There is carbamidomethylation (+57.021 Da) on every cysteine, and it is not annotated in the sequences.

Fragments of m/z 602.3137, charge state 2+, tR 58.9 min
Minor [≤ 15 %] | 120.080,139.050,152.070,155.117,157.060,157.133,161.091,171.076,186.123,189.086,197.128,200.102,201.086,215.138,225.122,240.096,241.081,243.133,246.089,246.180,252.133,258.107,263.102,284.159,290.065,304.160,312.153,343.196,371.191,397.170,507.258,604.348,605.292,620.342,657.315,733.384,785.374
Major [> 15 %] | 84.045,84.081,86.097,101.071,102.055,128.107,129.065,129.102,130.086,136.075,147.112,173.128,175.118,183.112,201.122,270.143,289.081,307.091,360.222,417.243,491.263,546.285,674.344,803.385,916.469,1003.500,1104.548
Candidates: {"VTSLEQEIER": "very strong, 99%"}
Elemental formula: C50H86N14O20
Precursor error: -1.2 ppm
Bond coverage: 9 of 9
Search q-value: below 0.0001
Source protein: Kinectin 1 (KTN1, A0A671USX8)
Species: Sparus aurata
Annotated peaks:
m/z 175.118: y1+
m/z 304.160: y2+
m/z 417.243: y3+
m/z 546.285: y4+
m/z 674.344: y5+
m/z 803.385: y6+
m/z 916.469: y7+
m/z 1003.500: y8+
m/z 1104.548: y9+
m/z 201.122: b2+
m/z 657.315: y5-NH3+
m/z 785.374: y6-H2O+
m/z 183.112: b2-H2O+
m/z 270.143: b3-H2O+
m/z 173.128: a2+
m/z 161.091: TS-CO internal
m/z 171.076: TS-H2O internal
m/z 189.086: TS internal
m/z 215.138: LE-CO internal
m/z 225.122: LE-H2O internal
m/z 240.096: EQ-H2O internal
m/z 243.133: LE internal
m/z 258.107: EQ internal
m/z 371.191: LEQ internal
m/z 84.045: imm E-H2O
m/z 86.097: imm L/I
m/z 101.071: imm Q
m/z 102.055: imm E

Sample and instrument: Sample: Sparus aurata. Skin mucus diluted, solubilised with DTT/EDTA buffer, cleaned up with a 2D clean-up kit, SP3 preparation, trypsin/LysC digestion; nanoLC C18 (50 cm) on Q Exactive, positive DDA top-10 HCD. The sample: material: skin mucus; treatment: repeated net-handling. The sample was digested using trypsin. The instrument used was Q Exactive.